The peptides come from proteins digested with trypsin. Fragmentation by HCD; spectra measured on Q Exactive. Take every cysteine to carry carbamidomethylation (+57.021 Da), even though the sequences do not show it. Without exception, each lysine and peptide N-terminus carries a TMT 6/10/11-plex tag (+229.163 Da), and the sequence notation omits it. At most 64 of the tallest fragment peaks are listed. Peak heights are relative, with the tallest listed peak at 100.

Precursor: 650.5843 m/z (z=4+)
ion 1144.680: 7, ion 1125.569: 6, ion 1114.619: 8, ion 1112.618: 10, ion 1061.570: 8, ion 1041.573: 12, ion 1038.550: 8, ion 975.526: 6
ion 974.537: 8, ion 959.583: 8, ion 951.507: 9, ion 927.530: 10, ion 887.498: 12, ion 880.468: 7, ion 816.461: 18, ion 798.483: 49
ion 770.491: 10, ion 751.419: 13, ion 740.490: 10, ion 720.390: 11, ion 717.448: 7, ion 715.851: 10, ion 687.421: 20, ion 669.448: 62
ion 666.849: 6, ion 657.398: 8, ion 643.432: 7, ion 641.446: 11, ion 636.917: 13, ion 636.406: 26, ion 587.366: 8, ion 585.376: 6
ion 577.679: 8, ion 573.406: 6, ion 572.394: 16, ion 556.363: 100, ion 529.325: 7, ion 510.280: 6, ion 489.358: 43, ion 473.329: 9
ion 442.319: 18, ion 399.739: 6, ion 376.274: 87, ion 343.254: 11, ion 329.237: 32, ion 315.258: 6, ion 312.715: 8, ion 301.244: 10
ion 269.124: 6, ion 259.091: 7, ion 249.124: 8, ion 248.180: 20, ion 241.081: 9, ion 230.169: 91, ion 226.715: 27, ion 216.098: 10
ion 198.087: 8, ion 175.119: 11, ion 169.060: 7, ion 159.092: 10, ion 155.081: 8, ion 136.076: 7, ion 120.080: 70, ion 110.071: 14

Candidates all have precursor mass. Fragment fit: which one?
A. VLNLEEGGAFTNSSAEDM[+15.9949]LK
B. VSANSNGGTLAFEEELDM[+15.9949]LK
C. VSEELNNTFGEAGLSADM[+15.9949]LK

Pick A, VLNLEEGGAFTNSSAEDM[+15.9949]LK. Matched b and y fragment ions: 16 for A, 5 for B and 5 for C.

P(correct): 99%
Peak assignments: 120.080 = Imm-F, 198.087 = internal TN-H2O, 216.098 = internal TN, 230.169 = whole tag, 241.081 = internal EE-H2O, 249.124 = internal FT, 259.091 = internal EE, 301.244 = a1, 329.237 = b1, 376.274 = y1, 442.319 = b2, 489.358 = y2, 556.363 = b3, 572.394 = y3-CH4SO, 573.406 = y3-CH4SO+i, 636.406 = y3, 641.446 = a4, 669.448 = b4, 687.421 = y4-CH4SO, 751.419 = y4, 770.491 = a5, 798.483 = b5, 816.461 = y5-CH4SO, 880.468 = y5, 887.498 = y6-CH4SO, 927.530 = b6, 951.507 = y6, 974.537 = y7-CH4SO, 975.526 = y7-CH4SO+i, 1038.550 = y7, 1041.573 = b8, 1061.570 = y8-CH4SO, 1112.618 = b9, 1125.569 = y8